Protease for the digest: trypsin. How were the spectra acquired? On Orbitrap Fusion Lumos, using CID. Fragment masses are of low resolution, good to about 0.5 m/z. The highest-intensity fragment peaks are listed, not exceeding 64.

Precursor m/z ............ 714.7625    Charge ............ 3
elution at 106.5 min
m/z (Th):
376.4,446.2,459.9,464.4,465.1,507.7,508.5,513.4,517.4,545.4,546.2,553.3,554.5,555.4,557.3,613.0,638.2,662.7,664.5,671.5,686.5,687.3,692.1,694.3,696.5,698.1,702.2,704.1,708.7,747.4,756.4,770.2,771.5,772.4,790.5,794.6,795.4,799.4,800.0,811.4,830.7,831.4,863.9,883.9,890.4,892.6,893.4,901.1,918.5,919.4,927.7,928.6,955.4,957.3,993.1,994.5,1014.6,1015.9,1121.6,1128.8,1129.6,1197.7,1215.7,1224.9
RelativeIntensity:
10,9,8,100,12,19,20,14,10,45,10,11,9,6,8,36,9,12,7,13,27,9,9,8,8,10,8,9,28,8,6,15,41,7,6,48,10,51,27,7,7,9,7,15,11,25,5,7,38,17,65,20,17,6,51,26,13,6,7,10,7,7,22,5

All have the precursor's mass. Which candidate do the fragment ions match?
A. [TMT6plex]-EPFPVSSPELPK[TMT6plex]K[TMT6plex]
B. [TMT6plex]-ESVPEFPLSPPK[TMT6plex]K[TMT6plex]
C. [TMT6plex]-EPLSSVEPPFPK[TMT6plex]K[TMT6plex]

Answer: B ([TMT6plex]-ESVPEFPLSPPK[TMT6plex]K[TMT6plex]). Tally of matched b and y ions: 6 for A, 19 for B and 4 for C.

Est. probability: 0.99
Fragment assignments:
y(1): 376.4
b(2): 446.2
b(6)^2: 459.9
y(4)^2: 464.4
b(7)^2: 508.5
a(3): 517.4
b(3): 545.4
b(3) iso1: 546.2
y(7)^2: 613.0
y(8)^2: 686.5
b(11)-H2O^2: 696.5
b(5): 771.5
b(5) iso1: 772.4
y(10)-H2O^2: 790.5
y(10)^2: 799.4
y(3): 830.7
y(12)^2: 892.6
b(6): 918.5
b(6) iso1: 919.4
y(4): 927.7
y(4) iso1: 928.6
y(5): 1014.6
b(8): 1128.8
b(8) iso1: 1129.6
b(9)-H2O: 1197.7
b(9): 1215.7
y(7): 1224.9